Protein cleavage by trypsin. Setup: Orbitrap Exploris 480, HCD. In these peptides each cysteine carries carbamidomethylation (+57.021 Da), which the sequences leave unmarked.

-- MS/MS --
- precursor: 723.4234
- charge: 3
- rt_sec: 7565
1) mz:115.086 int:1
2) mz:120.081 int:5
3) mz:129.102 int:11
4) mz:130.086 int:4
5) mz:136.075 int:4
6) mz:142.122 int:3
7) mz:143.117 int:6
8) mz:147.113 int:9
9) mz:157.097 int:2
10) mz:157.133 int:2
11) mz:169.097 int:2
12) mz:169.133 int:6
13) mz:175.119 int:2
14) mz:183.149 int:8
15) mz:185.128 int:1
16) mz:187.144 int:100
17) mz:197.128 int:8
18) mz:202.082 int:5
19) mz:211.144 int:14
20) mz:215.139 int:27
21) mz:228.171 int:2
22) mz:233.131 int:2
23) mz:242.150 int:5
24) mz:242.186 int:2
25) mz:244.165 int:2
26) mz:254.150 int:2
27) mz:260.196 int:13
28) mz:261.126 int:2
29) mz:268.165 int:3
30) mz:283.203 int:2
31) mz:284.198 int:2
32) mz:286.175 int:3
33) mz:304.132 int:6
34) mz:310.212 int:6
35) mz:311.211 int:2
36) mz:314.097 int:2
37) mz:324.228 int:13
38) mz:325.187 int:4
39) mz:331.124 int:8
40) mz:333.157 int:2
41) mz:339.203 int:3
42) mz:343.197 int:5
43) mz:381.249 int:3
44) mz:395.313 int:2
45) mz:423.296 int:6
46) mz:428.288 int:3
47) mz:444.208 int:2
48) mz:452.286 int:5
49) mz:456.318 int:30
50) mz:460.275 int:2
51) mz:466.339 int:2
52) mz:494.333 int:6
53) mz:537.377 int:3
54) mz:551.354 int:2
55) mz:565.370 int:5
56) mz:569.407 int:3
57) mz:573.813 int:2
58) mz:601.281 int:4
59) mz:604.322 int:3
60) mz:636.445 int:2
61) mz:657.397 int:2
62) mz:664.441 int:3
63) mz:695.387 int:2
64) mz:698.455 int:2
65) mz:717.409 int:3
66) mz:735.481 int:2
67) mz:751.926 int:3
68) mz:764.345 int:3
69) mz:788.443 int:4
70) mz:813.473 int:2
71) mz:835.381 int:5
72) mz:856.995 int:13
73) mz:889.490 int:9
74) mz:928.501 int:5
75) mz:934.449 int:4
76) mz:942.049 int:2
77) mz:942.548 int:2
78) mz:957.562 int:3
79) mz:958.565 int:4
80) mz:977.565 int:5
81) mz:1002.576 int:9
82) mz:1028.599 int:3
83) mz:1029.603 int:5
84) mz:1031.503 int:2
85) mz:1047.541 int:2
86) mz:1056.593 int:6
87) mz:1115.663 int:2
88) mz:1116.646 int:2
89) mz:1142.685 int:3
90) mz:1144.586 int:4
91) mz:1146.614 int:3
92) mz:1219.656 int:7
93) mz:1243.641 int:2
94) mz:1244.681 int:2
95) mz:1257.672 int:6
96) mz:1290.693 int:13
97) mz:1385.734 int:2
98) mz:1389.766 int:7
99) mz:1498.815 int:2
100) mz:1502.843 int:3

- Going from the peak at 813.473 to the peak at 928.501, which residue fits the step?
  Delta = 115.028; match: aspartate (D) (residue mass 115.027).

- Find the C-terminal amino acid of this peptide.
  Lysine (K)

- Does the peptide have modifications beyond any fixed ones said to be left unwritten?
  No, none.

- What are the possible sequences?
  TLAGLPLLVAYKDDEIPVLK
Match confidence: very strong
Next best: none

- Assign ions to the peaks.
  129.102 y1-H2O
130.086 y1-NH3
136.075 immonium Y
147.113 y1
157.133 internal-LA-CO
183.149 internal-LP-CO
185.128 internal-LA
187.144 a2
197.128 b2-H2O
211.144 internal-LP
215.139 b2
242.150 internal-LAG
242.186 y2-H2O
260.196 y2
268.165 b3-H2O
284.198 internal-LVA
286.175 b3
310.212 internal-IPV
324.228 internal-LPL
325.187 b4-H2O
339.203 internal-AGLP
343.197 b4
381.249 internal-GLPL
423.296 internal-PLLV
456.318 y4
494.333 internal-PLLVA
569.407 y5
657.397 internal-PLLVAY
695.387 y12++
751.926 y13++
813.473 y7
856.995 y15++
928.501 y8
942.049 y17++
942.548 y17++ iso1
977.565 y18++
1002.576 b19-H2O++
1056.593 y9
1219.656 y10
1290.693 y11
1389.766 y12
1502.843 y13
Likely also present: SNEILTAIIQGMR [z=2] - y1 175.119, b2 202.082, b3 331.124, b4 444.208, y5 604.322, y6 717.409, y7 788.443, y8 889.490, y10 1115.663